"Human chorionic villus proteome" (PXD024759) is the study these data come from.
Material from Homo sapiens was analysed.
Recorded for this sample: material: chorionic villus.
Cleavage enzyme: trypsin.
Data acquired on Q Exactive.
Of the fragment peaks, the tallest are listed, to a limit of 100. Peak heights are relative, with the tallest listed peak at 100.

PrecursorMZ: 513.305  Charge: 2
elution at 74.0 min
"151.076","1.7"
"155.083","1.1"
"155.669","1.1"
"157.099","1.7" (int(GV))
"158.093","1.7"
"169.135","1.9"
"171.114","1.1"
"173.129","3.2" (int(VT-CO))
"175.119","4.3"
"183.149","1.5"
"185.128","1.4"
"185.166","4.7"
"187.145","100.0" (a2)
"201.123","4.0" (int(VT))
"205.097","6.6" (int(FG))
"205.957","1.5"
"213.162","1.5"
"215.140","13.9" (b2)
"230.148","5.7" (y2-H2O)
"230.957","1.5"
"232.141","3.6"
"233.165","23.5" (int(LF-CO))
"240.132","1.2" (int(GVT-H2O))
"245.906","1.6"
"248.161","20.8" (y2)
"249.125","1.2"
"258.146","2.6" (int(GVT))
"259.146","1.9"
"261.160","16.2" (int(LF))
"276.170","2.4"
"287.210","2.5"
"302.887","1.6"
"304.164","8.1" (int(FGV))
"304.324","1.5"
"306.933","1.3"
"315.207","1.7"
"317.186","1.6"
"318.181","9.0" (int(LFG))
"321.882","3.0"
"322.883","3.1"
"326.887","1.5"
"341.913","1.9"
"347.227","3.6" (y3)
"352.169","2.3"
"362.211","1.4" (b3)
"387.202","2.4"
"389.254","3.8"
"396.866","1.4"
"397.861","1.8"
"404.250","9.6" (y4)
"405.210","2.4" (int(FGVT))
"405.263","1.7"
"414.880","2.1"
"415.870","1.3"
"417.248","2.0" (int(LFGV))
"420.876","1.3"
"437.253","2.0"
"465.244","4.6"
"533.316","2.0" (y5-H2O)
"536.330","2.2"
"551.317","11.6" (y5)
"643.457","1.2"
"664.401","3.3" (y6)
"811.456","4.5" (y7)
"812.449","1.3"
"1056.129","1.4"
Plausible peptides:
1) TLFLFGVTK: 50%
2) TLFIFGVTK: 50%